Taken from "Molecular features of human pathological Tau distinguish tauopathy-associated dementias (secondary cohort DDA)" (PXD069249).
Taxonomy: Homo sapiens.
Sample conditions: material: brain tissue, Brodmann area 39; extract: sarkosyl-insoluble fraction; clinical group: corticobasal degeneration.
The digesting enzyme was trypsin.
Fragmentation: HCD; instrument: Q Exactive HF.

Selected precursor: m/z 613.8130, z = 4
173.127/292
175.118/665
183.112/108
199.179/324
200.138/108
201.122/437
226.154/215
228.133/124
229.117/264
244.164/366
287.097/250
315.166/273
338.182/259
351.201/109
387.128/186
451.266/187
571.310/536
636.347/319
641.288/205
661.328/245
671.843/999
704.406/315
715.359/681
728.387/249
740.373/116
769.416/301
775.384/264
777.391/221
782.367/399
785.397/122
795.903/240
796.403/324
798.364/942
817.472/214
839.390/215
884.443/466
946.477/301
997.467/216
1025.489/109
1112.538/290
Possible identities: {"SIHLSDETNLNSPIRPYENPR": "99%"}
Modified residues: none; Error: +3.5 ppm; Intensity explained: 41%; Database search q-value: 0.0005; Organism: Homo sapiens
What each peak is: 175.118 = y1 +R, 775.384 = y6, 571.310 = y9++ +PIR, 671.843 = y11++ +NS, 728.387 = y12++ +L, 785.397 = y13++ +N, 201.122 = b2 +SI, 338.182 = b3 +H, 451.266 = b4 +L, 782.367 = b7 +SDE, 997.467 = b9 +TN, 183.112 = b2-H2O, 1025.489 = b18-NH3++, 173.127 = a2, 315.166 = internal LNS